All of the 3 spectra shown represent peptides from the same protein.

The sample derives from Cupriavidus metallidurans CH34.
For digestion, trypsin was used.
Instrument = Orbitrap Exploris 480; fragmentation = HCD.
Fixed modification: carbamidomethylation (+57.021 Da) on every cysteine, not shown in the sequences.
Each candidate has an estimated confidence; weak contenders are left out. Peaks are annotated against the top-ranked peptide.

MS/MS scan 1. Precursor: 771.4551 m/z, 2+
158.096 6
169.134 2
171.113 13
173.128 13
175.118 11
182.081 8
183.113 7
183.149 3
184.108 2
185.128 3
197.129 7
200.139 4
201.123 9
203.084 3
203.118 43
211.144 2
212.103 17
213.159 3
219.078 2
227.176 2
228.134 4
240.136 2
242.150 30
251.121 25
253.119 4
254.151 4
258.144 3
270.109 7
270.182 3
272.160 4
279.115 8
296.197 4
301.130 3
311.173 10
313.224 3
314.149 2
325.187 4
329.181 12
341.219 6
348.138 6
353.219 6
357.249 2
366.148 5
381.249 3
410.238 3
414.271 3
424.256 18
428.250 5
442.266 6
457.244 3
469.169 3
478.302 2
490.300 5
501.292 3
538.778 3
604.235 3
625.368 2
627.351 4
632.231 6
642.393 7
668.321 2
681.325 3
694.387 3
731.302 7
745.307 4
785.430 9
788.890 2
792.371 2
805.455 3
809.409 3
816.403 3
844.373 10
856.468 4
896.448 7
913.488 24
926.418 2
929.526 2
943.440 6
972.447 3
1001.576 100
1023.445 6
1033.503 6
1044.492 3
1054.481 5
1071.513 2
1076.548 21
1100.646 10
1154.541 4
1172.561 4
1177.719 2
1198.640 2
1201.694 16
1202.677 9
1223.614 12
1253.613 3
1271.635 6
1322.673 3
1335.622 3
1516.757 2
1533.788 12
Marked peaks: 175.118 (y1 +R), 642.393 (y6), 805.455 (y7 +Y), 1001.576 (y9 +PV), 501.292 (y9 2+), 1100.646 (y10 +V), 1201.694 (y11 +T), 171.113 (b2 +GL), 242.150 (b3 +A), 341.219 (b4 +V), 442.266 (b5 +T), 625.368 (y6-NH3), 424.256 (b5-H2O), 313.224 (a4), 414.271 (a5), 254.151 (int(AVT-H2O)), 272.160 (int(AVT)), 296.197 (int(VPV)), 381.249 (int(PGLL)), 457.244 (int(PVYP)), 627.351 (int(PVYPGL))
Peptide call: GLAVTVPVYPGLLSR
Chance of being right: 0.99
Further peaks fit a co-eluting peptide: FMSLQVISEDHYVPNVFYGAGTHTLTR, 4+, precursor 771.38. Ions: 279.115 (b2), 366.148 (b3), 490.300 (y4), 785.430 (y7), 856.468 (y8), 913.488 (y9), 1076.548 (y10), 1223.614 (y11), 1533.788 (y14)

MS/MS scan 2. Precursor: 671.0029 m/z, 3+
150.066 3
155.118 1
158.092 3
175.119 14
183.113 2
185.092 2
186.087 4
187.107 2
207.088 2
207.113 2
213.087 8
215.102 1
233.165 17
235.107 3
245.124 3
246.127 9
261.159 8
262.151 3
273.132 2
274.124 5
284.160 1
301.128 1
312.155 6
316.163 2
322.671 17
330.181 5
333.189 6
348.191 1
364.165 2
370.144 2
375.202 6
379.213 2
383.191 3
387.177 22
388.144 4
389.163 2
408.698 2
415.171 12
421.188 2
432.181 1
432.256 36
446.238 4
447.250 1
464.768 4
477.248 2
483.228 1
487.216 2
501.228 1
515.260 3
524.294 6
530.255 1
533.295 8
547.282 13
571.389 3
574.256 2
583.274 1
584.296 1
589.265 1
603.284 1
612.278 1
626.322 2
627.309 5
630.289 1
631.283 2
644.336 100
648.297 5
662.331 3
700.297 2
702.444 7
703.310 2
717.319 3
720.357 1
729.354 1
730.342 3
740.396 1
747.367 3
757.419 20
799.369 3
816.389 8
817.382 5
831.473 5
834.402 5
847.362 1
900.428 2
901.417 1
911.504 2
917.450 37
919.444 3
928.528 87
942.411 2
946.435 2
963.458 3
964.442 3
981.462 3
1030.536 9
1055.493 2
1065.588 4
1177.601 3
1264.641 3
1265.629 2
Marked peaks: 175.119 (y1 +R), 262.151 (y2 +S), 333.189 (y3 +A), 432.256 (y4 +V), 547.282 (y5 +D), 644.336 (y6 +P), 322.671 (y6 2+), 757.419 (y7 +L), 379.213 (y7 2+), 917.450 (y8 +C), 1030.536 (y9 +L), 1177.601 (y10 +F), 1264.641 (y11 +S), 261.159 (b2 +FL), 375.202 (b3 +N), 446.238 (b4 +A), 648.297 (b6 +SD), 747.367 (b7 +V), 834.402 (b8 +S), 981.462 (b9 +F), 158.092 (y1-NH3), 245.124 (y2-NH3), 316.163 (y3-NH3), 530.255 (y5-NH3), 626.322 (y6-H2O), 627.309 (y6-NH3), 740.396 (y7-NH3), 900.428 (y8-NH3), 515.260 (b5-H2O), 630.289 (b6-H2O), 729.354 (b7-H2O), 730.342 (b7-NH3), 816.389 (b8-H2O), 963.458 (b9-H2O), 964.442 (b9-NH3), 233.165 (a2), 185.092 (int(PD-CO)), 186.087 (int(NA)), 187.107 (int(VS)), 207.113 (int(SF-CO)), 213.087 (int(PD)), 215.102 (int(DV)), 235.107 (int(SF)), 246.127 (int(LC-CO)), 274.124 (int(LC)), 312.155 (int(PDV)), 330.181 (int(SFL-H2O)), 348.191 (int(SFL)), 383.191 (int(PDVA)), 388.144 (int(NASD)), 421.188 (int(FLC))
Peptide call: FLNASDVSFLCLPDVASR
Chance of being right: 0.99

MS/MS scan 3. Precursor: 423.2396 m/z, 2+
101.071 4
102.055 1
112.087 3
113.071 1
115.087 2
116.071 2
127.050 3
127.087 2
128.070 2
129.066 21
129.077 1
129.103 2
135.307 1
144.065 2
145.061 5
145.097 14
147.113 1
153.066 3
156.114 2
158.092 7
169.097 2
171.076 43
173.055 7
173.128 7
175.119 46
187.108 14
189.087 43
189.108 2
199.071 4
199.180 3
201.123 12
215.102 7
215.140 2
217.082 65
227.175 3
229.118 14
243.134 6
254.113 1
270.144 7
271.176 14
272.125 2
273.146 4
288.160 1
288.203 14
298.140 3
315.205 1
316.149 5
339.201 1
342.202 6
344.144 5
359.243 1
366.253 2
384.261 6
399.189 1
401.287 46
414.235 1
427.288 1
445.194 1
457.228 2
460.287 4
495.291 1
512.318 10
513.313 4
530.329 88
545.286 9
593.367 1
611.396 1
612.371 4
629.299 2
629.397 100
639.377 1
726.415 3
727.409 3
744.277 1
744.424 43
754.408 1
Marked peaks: 175.119 (y1 +R), 288.203 (y2 +L), 401.287 (y3 +L), 530.329 (y4 +E), 629.397 (y5 +V), 315.205 (y5 2+), 744.424 (y6 +D), 217.082 (b2 +TD), 316.149 (b3 +V), 445.194 (b4 +E), 158.092 (y1-NH3), 271.176 (y2-NH3), 384.261 (y3-NH3), 512.318 (y4-H2O), 612.371 (y5-NH3), 726.415 (y6-H2O), 199.071 (b2-H2O), 298.140 (b3-H2O), 189.087 (a2), 414.235 (precursor-H2O 2+), 187.108 (int(DV-CO)), 199.180 (int(LL-CO)), 201.123 (int(VE-CO)), 215.102 (int(DV)), 215.140 (int(EL-CO)), 227.175 (int(LL)), 229.118 (int(VE)), 243.134 (int(EL)), 342.202 (int(VEL)), 344.144 (int(DVE)), 457.228 (int(DVEL)), 102.055 (imm E), 112.087 (imm R-NH3)
Peptide call: TDVELLR
Chance of being right: 0.99

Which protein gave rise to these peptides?
N-acetyl-gamma-glutamyl-phosphate reductase (argC1, Q1LS42).

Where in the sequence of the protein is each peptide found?
TDVELLR (46-52), FLNASDVSFLCLPDVASR (67-84), GLAVTVPVYPGLLSR (227-241).

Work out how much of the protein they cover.
Coverage = 40/335 residues = 12%.